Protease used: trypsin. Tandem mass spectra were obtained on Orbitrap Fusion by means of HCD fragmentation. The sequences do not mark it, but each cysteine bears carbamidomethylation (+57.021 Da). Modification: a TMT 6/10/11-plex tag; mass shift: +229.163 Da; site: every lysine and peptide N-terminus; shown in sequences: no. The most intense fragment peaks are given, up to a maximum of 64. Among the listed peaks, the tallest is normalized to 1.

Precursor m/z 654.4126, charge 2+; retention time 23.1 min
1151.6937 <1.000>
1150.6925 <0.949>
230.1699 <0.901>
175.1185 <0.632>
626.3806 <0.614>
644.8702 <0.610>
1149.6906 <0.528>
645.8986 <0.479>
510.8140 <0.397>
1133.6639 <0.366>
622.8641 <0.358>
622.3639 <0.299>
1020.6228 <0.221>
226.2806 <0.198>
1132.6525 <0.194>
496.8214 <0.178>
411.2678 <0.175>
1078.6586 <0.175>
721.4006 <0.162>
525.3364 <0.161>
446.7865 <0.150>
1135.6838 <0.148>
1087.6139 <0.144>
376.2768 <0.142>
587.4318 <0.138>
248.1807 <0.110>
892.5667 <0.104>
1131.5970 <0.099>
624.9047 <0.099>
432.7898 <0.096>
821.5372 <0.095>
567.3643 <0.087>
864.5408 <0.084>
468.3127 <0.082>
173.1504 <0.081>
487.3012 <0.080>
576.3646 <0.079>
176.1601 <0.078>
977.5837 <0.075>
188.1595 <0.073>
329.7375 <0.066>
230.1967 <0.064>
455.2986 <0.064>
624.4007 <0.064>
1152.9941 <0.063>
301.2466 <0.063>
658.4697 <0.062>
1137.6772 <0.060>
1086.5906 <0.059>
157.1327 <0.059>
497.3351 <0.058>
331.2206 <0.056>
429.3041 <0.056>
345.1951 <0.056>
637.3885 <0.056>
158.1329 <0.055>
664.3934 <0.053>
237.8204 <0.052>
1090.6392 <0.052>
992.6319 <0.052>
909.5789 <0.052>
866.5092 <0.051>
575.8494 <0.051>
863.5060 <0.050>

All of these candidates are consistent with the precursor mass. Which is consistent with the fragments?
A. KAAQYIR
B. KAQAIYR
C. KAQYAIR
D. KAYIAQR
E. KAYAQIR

The answer is E.

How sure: 0.98
Peak identities: 175.12: y1 | 230.17: tag ion | 446.79: b4++ | 487.30: y4 | 510.81: b5++ | 567.36: b6++ | 587.43: b1 | 645.90: precursor-NH3++ | 658.47: b2 | 721.40: y6 | 821.54: b3 | 892.57: b4 | 992.63: a5 | 1020.62: b5